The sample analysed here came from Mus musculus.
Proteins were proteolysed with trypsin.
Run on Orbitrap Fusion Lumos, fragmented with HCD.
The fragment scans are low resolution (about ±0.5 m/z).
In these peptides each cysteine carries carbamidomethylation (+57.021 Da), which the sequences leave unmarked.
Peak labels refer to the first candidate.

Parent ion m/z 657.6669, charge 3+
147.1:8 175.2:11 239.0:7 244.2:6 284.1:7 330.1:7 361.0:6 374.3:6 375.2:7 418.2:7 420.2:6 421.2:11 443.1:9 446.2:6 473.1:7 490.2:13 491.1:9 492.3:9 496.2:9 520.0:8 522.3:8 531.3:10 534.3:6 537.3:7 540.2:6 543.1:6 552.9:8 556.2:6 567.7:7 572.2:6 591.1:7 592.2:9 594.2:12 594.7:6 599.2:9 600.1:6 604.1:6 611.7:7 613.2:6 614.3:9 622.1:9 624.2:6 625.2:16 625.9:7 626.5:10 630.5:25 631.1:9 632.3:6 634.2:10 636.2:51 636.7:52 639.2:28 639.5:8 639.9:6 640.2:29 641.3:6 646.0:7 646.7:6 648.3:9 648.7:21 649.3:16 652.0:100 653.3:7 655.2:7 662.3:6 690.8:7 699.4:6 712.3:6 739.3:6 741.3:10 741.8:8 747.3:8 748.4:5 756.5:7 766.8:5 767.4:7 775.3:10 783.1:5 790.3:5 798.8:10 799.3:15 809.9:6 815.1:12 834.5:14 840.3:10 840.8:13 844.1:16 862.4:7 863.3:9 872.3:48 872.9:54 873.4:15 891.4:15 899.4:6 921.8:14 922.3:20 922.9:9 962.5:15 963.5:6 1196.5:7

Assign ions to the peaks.
| m/z | ion |
|---|---|
| 175.2 | y1 |
| 418.2 | y3 |
| 531.3 | y4 |
| 747.3 | y6 |
| 834.5 | y7 |
| 891.4 | y8 |
| 962.5 | y9 |
| 1196.5 | y11 |
| 599.2 | y11++ |
| 690.8 | y13++ |
| 741.3 | y14++ |
| 799.3 | y15++ |
| 872.9 | y16++ |
| 922.3 | y17++ |
| 375.2 | b3 |
| 490.2 | b4 |
| 662.3 | b6 |
| 775.3 | b7 |
| 862.4 | b8 |
| 652.0 | p-H2O+++ |
| 963.5 | y9 isotope |

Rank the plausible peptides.
KVFDTALSM[Oxidation]AGSSELKDR
P(correct): 99%

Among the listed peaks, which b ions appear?
b3, b4, b6, b7 and b8.